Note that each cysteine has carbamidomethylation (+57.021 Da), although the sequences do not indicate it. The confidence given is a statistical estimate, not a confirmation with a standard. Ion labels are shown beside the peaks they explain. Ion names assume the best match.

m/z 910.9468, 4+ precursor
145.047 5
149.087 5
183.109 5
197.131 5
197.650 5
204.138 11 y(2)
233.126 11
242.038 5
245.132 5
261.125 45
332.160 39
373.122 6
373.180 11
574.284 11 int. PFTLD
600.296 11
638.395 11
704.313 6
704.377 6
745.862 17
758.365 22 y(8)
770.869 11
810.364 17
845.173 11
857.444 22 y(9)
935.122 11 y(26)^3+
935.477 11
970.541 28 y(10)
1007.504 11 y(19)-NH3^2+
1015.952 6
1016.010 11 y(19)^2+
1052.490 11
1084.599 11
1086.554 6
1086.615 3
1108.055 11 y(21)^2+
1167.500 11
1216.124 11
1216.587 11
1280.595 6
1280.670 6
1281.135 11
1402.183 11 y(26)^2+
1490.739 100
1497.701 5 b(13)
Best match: TYPFTLDPFQDTAISCIDRNESVLVSAHTSAGK
Reliability: 90%
Modified residues: only the fixed ones
Molecular formula: C159H246N42O54S
Calculated mass: 3639.7515 Da
Precursor mass error: +1.8 ppm
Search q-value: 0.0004
Neutral mass: 3639.758 Da
Order not fixed by the main ion series: T1-D7, P8-T12, S15-V23, S26-A31, G32-K33

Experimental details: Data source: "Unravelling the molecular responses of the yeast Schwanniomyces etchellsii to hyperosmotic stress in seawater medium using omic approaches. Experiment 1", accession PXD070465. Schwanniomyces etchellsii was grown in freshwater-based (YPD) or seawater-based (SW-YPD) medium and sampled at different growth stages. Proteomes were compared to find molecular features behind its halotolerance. The sample: organism: Schwanniomyces etchellsii; strain: CECT 11406; material: yeast cells. The proteins had been digested by trypsin. Instrument of acquisition: TripleTOF 6600+.